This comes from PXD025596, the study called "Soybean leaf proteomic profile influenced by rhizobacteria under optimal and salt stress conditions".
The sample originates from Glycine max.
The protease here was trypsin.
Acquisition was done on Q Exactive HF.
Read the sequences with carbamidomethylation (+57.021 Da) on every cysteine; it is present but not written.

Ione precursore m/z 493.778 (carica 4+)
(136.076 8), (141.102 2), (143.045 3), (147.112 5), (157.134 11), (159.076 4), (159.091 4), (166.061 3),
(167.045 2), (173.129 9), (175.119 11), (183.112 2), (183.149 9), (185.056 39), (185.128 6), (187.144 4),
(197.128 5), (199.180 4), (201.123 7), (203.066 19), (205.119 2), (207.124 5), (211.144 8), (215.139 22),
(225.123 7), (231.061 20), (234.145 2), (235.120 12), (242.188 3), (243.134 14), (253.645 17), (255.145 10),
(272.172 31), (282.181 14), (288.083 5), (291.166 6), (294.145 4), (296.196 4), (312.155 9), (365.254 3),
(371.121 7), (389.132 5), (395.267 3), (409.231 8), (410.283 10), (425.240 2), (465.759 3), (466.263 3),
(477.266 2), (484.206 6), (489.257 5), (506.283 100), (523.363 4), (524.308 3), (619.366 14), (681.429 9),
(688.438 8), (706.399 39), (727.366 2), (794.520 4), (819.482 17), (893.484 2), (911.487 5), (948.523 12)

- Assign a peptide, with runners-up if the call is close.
  DDGTLKPLAIELSLPHPR
ID confidence: 0.99
Alternatives: none

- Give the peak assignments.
  LA-CO internal at 157.134 | GT internal at 159.076 | LS-CO internal at 173.129 | y1 at 175.119 | LS-H2O internal at 183.112 | PL-CO internal at 183.149 | LA internal at 185.128 | TL-CO internal at 187.144 | TL-H2O internal at 197.128 | LS internal at 201.123 | a2 at 203.066 | y3++ at 205.119 | PH-CO internal at 207.124 | PL internal at 211.144 | TL internal at 215.139 | IE-H2O internal at 225.123 | b2 at 231.061 | PH internal at 235.120 | LK internal at 242.188 | IE internal at 243.134 | y4++ at 253.645 | y2-NH3 at 255.145 | y2 at 272.172 | PLA internal at 282.181 | b3 at 288.083 | b4-H2O at 371.121 | b4 at 389.132 | PLAI internal at 395.267 | y3 at 409.231 | y8-H2O++ at 465.759 | y8-H2O++ M+1 at 466.263 | b5-H2O at 484.206 | y4-NH3 at 489.257 | y4 at 506.283 | PLAIE internal at 524.308 | y5 at 619.366 | y6 at 706.399 | b7 at 727.366 | y7 at 819.482 | b9 at 911.487 | y8 at 948.523

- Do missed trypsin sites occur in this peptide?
  Zero missed sites.